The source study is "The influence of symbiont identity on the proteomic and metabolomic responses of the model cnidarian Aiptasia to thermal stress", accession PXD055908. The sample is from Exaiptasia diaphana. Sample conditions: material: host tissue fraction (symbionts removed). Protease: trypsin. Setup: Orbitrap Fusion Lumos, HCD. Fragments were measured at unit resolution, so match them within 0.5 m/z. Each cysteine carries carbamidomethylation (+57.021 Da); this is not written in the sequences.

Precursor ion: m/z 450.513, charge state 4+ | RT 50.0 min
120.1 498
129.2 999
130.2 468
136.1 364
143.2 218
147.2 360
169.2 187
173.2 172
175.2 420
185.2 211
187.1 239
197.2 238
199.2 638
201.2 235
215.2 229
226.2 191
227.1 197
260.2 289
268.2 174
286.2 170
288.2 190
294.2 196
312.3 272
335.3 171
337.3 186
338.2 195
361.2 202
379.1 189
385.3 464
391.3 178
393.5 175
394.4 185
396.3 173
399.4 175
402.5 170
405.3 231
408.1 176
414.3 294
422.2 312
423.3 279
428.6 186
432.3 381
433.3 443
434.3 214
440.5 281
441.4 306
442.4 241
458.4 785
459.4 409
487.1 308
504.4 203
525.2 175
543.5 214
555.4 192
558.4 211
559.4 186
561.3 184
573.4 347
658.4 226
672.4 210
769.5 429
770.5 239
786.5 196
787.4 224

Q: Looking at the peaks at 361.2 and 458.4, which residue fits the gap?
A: The step is 97.2; proline (P) has residue mass 97.1 and matches it.

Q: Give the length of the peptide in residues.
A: The peptide is 16 residues long.

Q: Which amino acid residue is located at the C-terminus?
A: The residue is lysine (K).

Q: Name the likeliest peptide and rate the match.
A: ILGDKLFKDPVDPTLK (very strong, 99%)

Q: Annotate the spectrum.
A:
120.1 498 imm F
129.2 999 y1-H2O
130.2 468 ?
136.1 364 ?
143.2 218 ?
147.2 360 y1
169.2 187 ?
173.2 172 ?
175.2 420 ?
185.2 211 ?
187.1 239 ?
197.2 238 ?
199.2 638 a2
201.2 235 ?
215.2 229 ?
226.2 191 ?
227.1 197 b2
260.2 289 y2
268.2 174 ?
286.2 170 ?
288.2 190 ?
294.2 196 ?
312.3 272 ?
335.3 171 ?
337.3 186 ?
338.2 195 ?
361.2 202 y3
379.1 189 ?
385.3 464 ?
391.3 178 ?
393.5 175 ?
394.4 185 b7^2
396.3 173 ?
399.4 175 ?
402.5 170 ?
405.3 231 ?
408.1 176 ?
414.3 294 ?
422.2 312 ?
423.3 279 ?
428.6 186 ?
432.3 381 ?
433.3 443 ?
434.3 214 ?
440.5 281 ?
441.4 306 ?
442.4 241 ?
458.4 785 y4
459.4 409 ?
487.1 308 ?
504.4 203 ?
525.2 175 ?
543.5 214 ?
555.4 192 y5-H2O or b10-H2O^2
558.4 211 ?
559.4 186 ?
561.3 184 ?
573.4 347 y5
658.4 226 ?
672.4 210 y6
769.5 429 y7
770.5 239 ?
786.5 196 ?
787.4 224 ?